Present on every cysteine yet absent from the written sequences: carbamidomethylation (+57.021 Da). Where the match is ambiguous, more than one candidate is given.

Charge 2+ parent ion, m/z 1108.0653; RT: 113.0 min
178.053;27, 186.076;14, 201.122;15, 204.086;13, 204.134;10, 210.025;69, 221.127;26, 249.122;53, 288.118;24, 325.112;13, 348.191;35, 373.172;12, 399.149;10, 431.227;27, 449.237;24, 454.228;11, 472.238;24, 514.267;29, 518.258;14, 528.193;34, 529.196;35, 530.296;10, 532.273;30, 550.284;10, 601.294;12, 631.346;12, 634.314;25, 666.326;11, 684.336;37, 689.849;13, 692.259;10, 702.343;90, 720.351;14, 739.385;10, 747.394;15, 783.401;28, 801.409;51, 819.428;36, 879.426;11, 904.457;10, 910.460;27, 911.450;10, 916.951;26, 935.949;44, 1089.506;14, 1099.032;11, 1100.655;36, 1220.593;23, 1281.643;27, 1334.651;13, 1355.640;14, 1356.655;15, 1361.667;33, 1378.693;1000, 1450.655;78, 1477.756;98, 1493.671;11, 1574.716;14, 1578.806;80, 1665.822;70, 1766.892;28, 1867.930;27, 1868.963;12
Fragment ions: 201.12 int. VT | 221.13 a(2) | 249.12 b(2) | 348.19 b(3) | 431.23 b(4)-H2O | 449.24 b(4) | 472.24 int. IQET | 532.27 b(5)-H2O | 550.28 b(5) | 634.31 y(5) | 689.85 y(12)++ | 720.35 b(7)-H2O | 739.39 y(13)++ | 747.39 y(6) | 819.43 b(8)-H2O | 910.46 y(7) | 1281.64 y(11) | 1361.67 y(12)-NH3 | 1378.69 y(12) | 1477.76 y(13) | 1578.81 y(14) | 1665.82 y(15) | 1766.89 y(16) | 1867.93 y(17)
Leading candidate: TFVTTSTVPGSQVYIQETTR
Reliability: 0.99
Elemental formula: C97H155N25O34; Monoisotopic mass: 2214.1168 Da; Backbone bonds with an ion: 11 of 19; Protein match: Paramyosin, long form (Prm, P35415); Location: 856-875; Order taken from the database: T1-F2, G10-V13, Q16-R20

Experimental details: Species: Drosophila melanogaster. Conditions of this sample: material: whole larvae lysate; extract: anti-Myc immunoprecipitation. Enzyme used for proteolysis: trypsin. What were the spectra measured on? Q Exactive.